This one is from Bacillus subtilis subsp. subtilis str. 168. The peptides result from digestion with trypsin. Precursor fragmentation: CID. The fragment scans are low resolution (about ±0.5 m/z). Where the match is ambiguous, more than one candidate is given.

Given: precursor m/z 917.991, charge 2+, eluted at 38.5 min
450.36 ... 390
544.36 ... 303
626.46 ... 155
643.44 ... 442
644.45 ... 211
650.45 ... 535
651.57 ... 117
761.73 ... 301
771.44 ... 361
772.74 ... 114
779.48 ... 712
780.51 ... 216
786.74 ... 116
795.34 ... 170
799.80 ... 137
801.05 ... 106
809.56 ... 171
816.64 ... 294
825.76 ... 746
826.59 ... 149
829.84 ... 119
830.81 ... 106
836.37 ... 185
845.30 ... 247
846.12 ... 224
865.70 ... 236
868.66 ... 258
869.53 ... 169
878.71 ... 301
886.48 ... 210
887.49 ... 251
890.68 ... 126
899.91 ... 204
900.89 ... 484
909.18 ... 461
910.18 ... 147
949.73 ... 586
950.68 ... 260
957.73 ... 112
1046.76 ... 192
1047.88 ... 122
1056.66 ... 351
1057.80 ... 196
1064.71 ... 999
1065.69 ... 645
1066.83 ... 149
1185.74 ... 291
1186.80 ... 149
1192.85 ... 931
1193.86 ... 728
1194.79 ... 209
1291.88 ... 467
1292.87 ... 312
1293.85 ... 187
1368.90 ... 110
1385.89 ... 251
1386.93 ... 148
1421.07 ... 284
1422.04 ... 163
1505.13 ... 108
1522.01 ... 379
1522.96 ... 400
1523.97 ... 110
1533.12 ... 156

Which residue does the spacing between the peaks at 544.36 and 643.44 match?
The step is 99.08; valine (V) has residue mass 99.07 and matches it.

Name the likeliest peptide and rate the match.
ANKTEVKDAVESIFGVK, 0.99

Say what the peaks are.
1064.71 -> y(10) | 1192.85 -> y(11) | 825.76 -> y(15)²⁺ | 1193.86 -> y(11) isotope | 779.48 -> y(7) | 1065.69 -> y(10) isotope | 949.73 -> y(9) | 650.45 -> y(6) | 1291.88 -> y(12) | 909.18 -> p-H2O²⁺ | 643.44 -> b(6) | 1522.96 -> y(14) isotope | 450.36 -> y(4) | 1522.01 -> y(14) | 771.44 -> b(7) | 1056.66 -> b(10) | 1292.87 -> y(12) isotope | 544.36 -> b(5) | 761.73 -> y(14)²⁺ | 878.71 -> y(8) | 1185.74 -> b(11) | 1421.07 -> y(13) | 950.68 -> y(9) isotope | 868.66 -> b(8)-H2O | 1385.89 -> b(13) | 845.30 -> b(16)²⁺ | 780.51 -> y(7) isotope | 644.45 -> b(6) isotope | 886.48 -> b(8) | 1057.80 -> b(10) isotope | 1046.76 -> y(10)-H2O | 1422.04 -> y(13) isotope | 626.46 -> b(6)-NH3 | 1186.80 -> b(11) isotope | 1386.93 -> b(13) isotope | 1047.88 -> y(10)-H2O isotope | 651.57 -> y(6) isotope | 957.73 -> b(9) | 1368.90 -> b(13)-NH3

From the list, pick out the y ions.
y4, y6, y7, y8, y9, y10, y11, y12, y13, y14 and y15.

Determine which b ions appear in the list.
b5, b6, b7, b8, b9, b10, b11, b13 and b16.